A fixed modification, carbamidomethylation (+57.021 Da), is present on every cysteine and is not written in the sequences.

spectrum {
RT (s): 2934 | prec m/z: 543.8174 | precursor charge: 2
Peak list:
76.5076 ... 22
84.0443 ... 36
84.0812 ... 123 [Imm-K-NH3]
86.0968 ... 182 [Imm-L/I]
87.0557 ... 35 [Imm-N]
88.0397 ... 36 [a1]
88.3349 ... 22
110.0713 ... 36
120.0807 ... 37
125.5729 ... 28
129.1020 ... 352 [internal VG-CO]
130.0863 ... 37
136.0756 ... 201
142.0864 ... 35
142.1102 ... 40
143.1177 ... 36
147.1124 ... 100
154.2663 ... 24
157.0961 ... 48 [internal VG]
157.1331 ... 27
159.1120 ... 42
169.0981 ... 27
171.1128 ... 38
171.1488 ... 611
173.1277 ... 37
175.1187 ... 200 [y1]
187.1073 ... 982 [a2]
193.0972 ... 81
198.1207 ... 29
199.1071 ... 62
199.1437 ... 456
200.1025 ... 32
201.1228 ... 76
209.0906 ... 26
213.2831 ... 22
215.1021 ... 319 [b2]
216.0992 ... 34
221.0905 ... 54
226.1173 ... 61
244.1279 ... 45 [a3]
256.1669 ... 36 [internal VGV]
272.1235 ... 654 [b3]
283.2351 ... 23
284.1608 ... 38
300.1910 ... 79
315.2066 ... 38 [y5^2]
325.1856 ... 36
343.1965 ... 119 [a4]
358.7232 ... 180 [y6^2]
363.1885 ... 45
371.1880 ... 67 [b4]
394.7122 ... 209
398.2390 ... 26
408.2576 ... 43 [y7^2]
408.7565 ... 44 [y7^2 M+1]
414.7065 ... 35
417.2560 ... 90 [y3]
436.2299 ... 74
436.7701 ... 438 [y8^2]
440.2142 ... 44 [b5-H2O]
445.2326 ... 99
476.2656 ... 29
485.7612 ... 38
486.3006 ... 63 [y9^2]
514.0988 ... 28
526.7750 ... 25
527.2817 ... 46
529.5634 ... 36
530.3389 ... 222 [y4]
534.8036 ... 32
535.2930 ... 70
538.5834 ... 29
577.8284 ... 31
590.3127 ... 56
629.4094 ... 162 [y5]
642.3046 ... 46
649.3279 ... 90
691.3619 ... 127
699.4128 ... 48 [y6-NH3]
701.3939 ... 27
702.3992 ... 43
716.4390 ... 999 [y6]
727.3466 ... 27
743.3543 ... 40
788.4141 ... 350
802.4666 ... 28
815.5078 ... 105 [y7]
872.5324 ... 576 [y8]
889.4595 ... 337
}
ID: DVGVSVLNKR (prob. 0.99)
Mods: none
Theoretical neutral mass: 1085.6193 Da
Mass error: +0.9 ppm
Matched intensity: 58%
Backbone bonds with an ion: 8 of 9
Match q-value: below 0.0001
Neutral mass: 1085.620 Da
Likely co-fragmented peptide: VVTPTNLTDK (2+), giving y1 = 147.1124; b2 = 199.1437; b3 = 300.1910; y3 = 363.1885; y5 = 590.3127; y6 = 691.3619; y7 = 788.4141; y8 = 889.4595

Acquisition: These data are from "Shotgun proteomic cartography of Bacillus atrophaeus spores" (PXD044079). Source organism: Bacillus atrophaeus ATCC 9372. Experimental condition: strain: ATCC 9372; material: spores; extract: SDS-PAGE single band, trypsin digest. The enzyme used for digestion was trypsin. Mass spectrometer: Q Exactive HF.